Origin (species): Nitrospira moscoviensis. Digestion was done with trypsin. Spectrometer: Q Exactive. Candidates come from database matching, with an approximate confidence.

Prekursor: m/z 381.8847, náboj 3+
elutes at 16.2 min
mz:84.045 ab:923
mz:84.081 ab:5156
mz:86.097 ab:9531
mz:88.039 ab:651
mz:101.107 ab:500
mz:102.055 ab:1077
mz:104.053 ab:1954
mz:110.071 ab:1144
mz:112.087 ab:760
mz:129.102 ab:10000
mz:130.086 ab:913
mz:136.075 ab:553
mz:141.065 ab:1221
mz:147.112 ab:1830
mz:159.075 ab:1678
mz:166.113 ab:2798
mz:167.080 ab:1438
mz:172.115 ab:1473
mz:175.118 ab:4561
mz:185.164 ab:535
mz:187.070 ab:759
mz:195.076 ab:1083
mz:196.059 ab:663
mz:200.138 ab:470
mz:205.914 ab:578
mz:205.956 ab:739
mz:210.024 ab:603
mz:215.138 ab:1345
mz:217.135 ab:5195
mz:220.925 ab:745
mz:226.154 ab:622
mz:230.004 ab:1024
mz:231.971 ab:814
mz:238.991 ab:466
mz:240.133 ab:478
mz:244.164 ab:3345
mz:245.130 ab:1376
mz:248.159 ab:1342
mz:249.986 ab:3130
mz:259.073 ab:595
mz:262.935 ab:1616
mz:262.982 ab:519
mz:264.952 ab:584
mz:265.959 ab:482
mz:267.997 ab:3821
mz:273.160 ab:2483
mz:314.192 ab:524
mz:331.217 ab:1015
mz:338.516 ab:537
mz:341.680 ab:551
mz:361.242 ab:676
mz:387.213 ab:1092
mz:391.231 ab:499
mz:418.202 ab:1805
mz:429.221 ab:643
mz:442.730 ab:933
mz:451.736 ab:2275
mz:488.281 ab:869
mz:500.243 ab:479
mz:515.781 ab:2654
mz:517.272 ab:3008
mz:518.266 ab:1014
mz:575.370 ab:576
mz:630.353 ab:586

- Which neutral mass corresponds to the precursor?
  1142.632 Da, the result of (m/z minus 1.00728) times 3.

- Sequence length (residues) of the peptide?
  A total of 9 residues.

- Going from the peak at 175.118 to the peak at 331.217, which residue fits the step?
  Between the peaks lies a gap of 156.099, matching arginine (R), for which the residue mass is 156.101.

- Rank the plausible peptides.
  IKELDVDRR
Probability correct: 0.99

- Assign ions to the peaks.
  86.097 -> immonium L/I; 84.081 -> immonium K-NH3; 175.118 -> y1+; 166.113 -> y2++; 515.781 -> y8++; 273.160 -> y4++; 451.736 -> y7++; 387.213 -> y6++; 102.055 -> immonium E; 331.217 -> y2+; 442.730 -> y7-H2O++; 84.045 -> immonium E-H2O; 112.087 -> immonium R-NH3; 88.039 -> immonium D; 429.221 -> y3-NH3+; 314.192 -> y2-NH3+; 101.107 -> immonium K

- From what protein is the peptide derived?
  3-hydroxyacyl-[acyl-carrier-protein] dehydratase FabZ (fabZ, A0A0K2GGH0), residues 22 to 30.

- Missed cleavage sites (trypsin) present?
  Missed sites: 2, after K2 and R8.

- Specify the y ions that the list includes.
  y1, y2, y4, y6, y7 and y8.

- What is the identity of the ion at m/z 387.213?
  The ion observed at m/z 387.213 is y6++. It represents the last 6 residues (LDVDRR), charge 2+.